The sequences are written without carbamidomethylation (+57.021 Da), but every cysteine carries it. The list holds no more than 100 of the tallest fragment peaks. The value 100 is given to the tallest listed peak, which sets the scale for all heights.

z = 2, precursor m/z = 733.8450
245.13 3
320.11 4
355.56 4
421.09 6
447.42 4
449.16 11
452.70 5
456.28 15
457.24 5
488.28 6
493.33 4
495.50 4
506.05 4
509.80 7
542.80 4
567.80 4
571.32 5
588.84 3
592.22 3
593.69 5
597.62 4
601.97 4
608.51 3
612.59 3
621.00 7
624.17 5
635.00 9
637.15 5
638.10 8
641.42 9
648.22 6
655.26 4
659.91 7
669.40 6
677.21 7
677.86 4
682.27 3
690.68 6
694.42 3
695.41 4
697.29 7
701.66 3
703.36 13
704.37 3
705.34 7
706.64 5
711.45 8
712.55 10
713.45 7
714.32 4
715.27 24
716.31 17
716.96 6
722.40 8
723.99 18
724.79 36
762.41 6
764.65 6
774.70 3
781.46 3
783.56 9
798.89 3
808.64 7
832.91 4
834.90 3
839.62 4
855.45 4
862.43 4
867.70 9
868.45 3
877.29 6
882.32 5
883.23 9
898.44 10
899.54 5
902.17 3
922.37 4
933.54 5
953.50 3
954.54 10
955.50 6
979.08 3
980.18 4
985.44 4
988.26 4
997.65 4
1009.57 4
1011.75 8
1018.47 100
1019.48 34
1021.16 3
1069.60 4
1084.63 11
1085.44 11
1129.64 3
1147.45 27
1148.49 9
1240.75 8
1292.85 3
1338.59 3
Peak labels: y9 = 1018.47 | precursor-H2O++ = 724.79 | y9 M+1 = 1019.48 | y10 = 1147.45 | b4 = 449.16 | y10 M+1 = 1148.49 | y6 = 705.34 | b7 = 762.41 | a4 = 421.09 | b3 = 320.11 | b8 = 922.37
Sequences that fit:
- YGVEPSECVDLAK [99%]
Mods: only the fixed ones; Formula: C63H99N15O23S; Monoisotopic mass: 1465.6759 Da; Error: -0.3 ppm; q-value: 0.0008; Protein match: Pyridoxal phosphate homeostasis protein (KP509_28G039400, A0A8T2RCM5); Observed mass: 1465.675 Da

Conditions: Species sampled: Ceratopteris richardii. Experimental condition: run type: fraction series; material: frond extract; extract: native extract, size exclusion chromatography. The protein sample was treated with trypsin for digestion. Instrument: Orbitrap Fusion. MS2 resolution: low (0.5 m/z tolerance).